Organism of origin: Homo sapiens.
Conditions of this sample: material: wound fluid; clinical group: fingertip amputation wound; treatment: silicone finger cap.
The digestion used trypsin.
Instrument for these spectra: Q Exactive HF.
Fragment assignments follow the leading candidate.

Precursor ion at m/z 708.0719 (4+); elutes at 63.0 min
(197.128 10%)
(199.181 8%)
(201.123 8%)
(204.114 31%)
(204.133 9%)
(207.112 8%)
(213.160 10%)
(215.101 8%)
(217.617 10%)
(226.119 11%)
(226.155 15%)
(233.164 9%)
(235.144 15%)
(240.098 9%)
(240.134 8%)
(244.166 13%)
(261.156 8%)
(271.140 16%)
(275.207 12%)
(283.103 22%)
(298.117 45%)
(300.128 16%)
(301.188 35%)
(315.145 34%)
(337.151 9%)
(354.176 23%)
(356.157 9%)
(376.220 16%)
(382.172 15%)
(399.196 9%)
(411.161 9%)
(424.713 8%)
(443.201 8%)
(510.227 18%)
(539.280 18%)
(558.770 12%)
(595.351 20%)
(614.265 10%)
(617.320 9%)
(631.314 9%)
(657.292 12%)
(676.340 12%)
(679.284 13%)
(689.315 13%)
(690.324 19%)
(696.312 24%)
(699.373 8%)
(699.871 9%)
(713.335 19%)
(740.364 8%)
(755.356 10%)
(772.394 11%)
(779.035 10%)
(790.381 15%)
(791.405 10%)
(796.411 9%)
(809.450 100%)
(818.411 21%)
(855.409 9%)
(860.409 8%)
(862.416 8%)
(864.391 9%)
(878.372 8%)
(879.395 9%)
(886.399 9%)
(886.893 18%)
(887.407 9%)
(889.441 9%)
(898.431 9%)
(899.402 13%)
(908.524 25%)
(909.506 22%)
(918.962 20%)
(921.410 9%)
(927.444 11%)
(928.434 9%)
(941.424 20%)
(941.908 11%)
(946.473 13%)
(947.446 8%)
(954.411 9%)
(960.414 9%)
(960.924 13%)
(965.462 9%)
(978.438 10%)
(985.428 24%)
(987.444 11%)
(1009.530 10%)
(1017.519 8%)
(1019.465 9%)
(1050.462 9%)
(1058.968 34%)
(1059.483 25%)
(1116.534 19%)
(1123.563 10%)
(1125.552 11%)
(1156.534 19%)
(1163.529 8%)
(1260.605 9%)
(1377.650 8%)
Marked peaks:
y3	376.220
y4	539.280
y5	676.340
y5+++	226.119
y6	790.381
y7	927.444
y11	1377.650
y15++	941.908
y16++	985.428
y16+++	657.292
y17++	1058.968
b2	315.145
b3	443.201
b5	614.265
b6	713.335
b7	860.409
b8	947.446
y17-NH3++	1050.462
y19-H2O++	1156.534
b2-NH3	298.117
b6-NH3	696.312
int GNV	271.140
int QGN	300.128
int QGNV	399.196
Proposed peptides:
1. WQQGNVFSC(+57.02)S(+27.99)VMHEALHNHYTQK [65%]
2. WQQGNVFS(+27.99)C(+57.02)SVMHEALHNHYTQK [15%]
3. another sequence or form [20%]